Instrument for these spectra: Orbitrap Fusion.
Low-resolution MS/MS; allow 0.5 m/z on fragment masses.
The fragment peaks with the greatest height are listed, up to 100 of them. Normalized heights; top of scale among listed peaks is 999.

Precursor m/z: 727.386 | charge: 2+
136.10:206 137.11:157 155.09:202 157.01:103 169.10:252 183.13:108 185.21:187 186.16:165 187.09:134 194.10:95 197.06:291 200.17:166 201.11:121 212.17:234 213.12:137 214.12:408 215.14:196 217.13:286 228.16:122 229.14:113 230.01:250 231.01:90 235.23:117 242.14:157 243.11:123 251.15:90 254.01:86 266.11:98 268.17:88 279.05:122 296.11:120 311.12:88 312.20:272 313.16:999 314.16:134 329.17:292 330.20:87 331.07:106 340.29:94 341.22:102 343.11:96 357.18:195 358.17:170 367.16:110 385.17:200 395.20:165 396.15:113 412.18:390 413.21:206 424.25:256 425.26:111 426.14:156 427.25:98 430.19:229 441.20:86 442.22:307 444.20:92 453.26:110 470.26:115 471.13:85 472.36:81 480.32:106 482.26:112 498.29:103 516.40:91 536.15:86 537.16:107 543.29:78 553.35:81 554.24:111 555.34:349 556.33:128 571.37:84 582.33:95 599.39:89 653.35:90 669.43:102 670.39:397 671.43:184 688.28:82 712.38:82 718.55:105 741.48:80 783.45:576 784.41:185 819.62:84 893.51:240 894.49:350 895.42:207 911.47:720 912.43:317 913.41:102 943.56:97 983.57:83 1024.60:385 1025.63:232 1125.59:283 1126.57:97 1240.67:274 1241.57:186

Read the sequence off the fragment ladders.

At charge 2+, a precursor m/z of 727.386 gives a neutral mass of 1452.757 Da.

Reading the y ions from the C-terminus, with water plus a proton (19.018) as the start:
y(n) 155.09: +136.07 = a gap, left open
y(n) 212.17: +57.08 = G
y(n) 313.16: +100.99 = T
y(n) 442.22: +129.06 = E
y(n) 555.34: +113.12 = L/I
y(n) 670.39: +115.05 = D
y(n) 783.45: +113.06 = L/I
y(n) 911.47: +128.02 = K/Q
y(n) 1024.60: +113.13 = L/I
y(n) 1125.59: +100.99 = T
y(n) 1240.67: +115.08 = D
Final y -> MH+: 213.09 = a gap that fits G + R, or N + V (order open)

With a proton (1.007) as the starting point, the b ladder from the N-terminus reads:
b2 214.12: +213.11 = a gap that fits G + R, or N + V (order open)
b3 329.17: +115.05 = D
b4 430.19: +101.02 = T
b5 543.29: +113.10 = L/I

What the steps support is {213.11}DTL(K/Q)LDLETG{136.07}; they leave the rest open. L stands for leucine or isoleucine, which have the same mass.

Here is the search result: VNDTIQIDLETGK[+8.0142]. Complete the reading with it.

VN weighs 213.111, for the gap of 213.11.
K[+8.0142] weighs 136.109, for the gap of 136.07.
Calculated mass 1452.755 Da; observed 1452.757 Da.

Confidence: near certain, 99%
Peak labels:
  155.09 y1+
  197.06 b2-NH3+
  212.17 y2+
  214.12 b2+
  311.12 b3-H2O+
  312.20 b3-NH3+
  313.16 y3+
  329.17 b3+
  412.18 b4-H2O+
  424.25 y4-H2O+
  430.19 b4+
  442.22 y4+
  543.29 b5+
  555.34 y5+
  556.33 y5+ 13C
  653.35 b6-H2O+ or y6-NH3+
  670.39 y6+
  718.55 p-H2O++
  783.45 y7+
  893.51 y8-H2O+
  894.49 y8-NH3+
  895.42 y8-NH3+ 13C
  911.47 y8+
  912.43 y8+ 13C
  1024.60 y9+
  1025.63 y9+ 13C
  1125.59 y10+
  1126.57 y10+ 13C
  1240.67 y11+
  1241.57 y11+ 13C